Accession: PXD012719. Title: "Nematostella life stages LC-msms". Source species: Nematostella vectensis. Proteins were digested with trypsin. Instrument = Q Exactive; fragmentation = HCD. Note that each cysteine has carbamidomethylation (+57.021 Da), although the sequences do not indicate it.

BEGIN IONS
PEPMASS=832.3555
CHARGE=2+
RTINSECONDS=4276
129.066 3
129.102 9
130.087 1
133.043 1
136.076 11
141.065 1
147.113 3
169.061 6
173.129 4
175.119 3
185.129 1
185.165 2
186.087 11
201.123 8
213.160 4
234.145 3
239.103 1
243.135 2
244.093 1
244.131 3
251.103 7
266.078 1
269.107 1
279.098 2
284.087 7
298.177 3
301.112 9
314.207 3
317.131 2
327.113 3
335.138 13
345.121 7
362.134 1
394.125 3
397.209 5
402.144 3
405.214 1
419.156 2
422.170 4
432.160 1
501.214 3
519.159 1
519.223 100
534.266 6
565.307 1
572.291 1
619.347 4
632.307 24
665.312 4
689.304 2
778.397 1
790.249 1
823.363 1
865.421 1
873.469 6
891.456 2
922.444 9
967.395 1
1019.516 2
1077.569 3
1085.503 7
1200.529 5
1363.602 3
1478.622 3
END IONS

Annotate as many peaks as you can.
{"y_1-H2O": 129.10, "y_1-NH3": 130.09, "Imm-Y": 136.08, "y_1": 147.11, "b_2-NH3": 169.06, "b_2": 186.09, "y_2": 234.15, "b_3-NH3": 284.09, "b_3": 301.11, "int DYD": 394.13, "y_3": 397.21, "y_4": 534.27, "y_5": 665.31, "y_6": 778.40, "parent-H2O++": 823.36, "y_7": 865.42, "y_8": 922.44, "y_9": 1085.50, "y_10": 1200.53, "y_11": 1363.60, "y_12": 1478.62}

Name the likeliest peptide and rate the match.
GQDYDYGSIMHYSK [0.99]

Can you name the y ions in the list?
y1, y2, y3, y4, y5, y6, y7, y8, y9, y10, y11 and y12.

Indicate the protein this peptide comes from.
Nematocyst expressed protein 6 (K7Z9Q9), residues 194 to 207 (shared; other genes: 1).

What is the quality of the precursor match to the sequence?
The m/z calculates to 832.3565, so the error is -1.2 ppm.